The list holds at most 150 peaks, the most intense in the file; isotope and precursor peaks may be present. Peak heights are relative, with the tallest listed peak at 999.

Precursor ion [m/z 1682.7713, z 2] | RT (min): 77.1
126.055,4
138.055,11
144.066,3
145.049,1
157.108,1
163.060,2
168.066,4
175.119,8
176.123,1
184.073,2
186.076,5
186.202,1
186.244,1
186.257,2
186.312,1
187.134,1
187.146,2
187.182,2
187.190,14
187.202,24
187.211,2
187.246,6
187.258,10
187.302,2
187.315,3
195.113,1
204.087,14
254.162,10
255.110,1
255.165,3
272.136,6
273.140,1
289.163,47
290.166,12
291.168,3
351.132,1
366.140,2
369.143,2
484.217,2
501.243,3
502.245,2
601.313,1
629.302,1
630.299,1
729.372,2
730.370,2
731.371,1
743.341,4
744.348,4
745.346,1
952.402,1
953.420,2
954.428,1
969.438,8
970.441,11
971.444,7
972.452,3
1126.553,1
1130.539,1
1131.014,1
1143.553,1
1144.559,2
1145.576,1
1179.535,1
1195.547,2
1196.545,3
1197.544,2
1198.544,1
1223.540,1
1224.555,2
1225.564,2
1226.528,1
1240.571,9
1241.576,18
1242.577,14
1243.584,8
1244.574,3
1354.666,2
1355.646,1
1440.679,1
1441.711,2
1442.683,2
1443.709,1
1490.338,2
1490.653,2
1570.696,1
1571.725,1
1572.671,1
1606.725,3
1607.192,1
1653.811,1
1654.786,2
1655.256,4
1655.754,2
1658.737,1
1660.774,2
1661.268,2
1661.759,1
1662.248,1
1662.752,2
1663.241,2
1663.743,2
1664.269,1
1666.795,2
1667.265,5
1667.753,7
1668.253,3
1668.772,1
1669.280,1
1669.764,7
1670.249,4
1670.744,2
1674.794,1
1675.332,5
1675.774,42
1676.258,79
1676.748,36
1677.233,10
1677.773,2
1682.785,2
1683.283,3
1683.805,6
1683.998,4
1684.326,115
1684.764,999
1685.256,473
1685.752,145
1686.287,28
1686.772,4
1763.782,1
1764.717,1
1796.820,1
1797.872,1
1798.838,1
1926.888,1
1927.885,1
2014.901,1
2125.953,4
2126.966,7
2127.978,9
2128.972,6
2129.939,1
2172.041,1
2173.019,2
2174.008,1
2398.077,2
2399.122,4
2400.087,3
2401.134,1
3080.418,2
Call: RPPYSQPGNQDISPGGGSPYNPEPENQPDNR
Estimated probability: 0.60
Precursor neutral mass: 3363.528 Da
Identified fragments: y1-H2O (157.11); y1 (175.12); y1+i (176.12); b2 (254.16); b2+i (255.17); y2-NH3 (272.14); y2-NH3+i (273.14); y2 (289.16); y2+i (290.17); y2+2i (291.17); y4-NH3 (484.22); y4 (501.24); y4+i (502.25); b5 (601.31); y5 (629.30); b6 (729.37); y6 (743.34); y6+i (744.35); y6+2i (745.35); y8-NH3 (952.40); y8 (969.44); y10 (1195.55); y10+i (1196.55); y10+2i (1197.54); y10+3i (1198.54); b11-NH3 (1223.54); b11 (1240.57); b13 (1440.68)

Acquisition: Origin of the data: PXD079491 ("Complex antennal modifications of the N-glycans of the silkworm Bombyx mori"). The material is from Bombyx mori. Recorded for this sample: extract: HILIC glycopeptide enrichment, trypsin in-solution digest. Proteins were cut into peptides with trypsin. Setup: Q Exactive HF, HCD.